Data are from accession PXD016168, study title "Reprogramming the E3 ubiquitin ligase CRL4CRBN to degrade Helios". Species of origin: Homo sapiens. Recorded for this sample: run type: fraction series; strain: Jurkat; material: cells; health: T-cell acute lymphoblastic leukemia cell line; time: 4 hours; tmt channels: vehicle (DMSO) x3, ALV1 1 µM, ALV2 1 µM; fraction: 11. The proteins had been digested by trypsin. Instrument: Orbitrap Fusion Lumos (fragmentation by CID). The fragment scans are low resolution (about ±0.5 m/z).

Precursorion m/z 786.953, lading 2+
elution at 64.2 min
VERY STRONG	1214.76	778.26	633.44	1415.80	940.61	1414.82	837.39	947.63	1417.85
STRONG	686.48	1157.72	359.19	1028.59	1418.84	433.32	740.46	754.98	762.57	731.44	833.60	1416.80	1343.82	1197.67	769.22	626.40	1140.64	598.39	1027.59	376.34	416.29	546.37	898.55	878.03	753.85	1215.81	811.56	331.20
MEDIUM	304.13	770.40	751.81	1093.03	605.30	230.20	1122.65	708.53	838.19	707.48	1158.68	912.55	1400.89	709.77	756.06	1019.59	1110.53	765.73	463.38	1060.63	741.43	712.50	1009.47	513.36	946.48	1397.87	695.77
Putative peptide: [+229.1629]-EGPINAESLGK[+229.1629], high, 99%
Modified residues: a TMT 6/10/11-plex tag on the N-terminus and a TMT 6/10/11-plex tag on K11 | Chemical formula: C63[13C]8H119N15[15N]2O22 | Monoisotopic mass: 1571.8925 Da | Backbone bonds with an ion: 10 of 10 | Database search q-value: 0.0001 | Protein's organism: Homo sapiens
Annotation:
| m/z | ion |
|---|---|
| 376.34 | y1 |
| 433.32 | y2 |
| 546.37 | y3 |
| 633.44 | y4 |
| 762.57 | y5 |
| 833.60 | y6 |
| 947.63 | y7 |
| 1060.63 | y8 |
| 1157.72 | y9 |
| 1214.76 | y10 |
| 359.19 | b1 |
| 416.29 | b2 |
| 513.36 | b3 |
| 626.40 | b4 |
| 740.46 | b5 |
| 811.56 | b6 |
| 940.61 | b7 |
| 1027.59 | b8 |
| 1140.64 | b9 |
| 1197.67 | b10 |
| 1009.47 | b8-H2O |
| 1122.65 | b9-H2O |
| 331.20 | a1 |
| 598.39 | a4 |
| 712.50 | a5 |
| 912.55 | a7 |
| 778.26 | precursor-H2O++ |
| 741.43 | b5 isotope |
| 1158.68 | y9 isotope |
| 1215.81 | y10 isotope |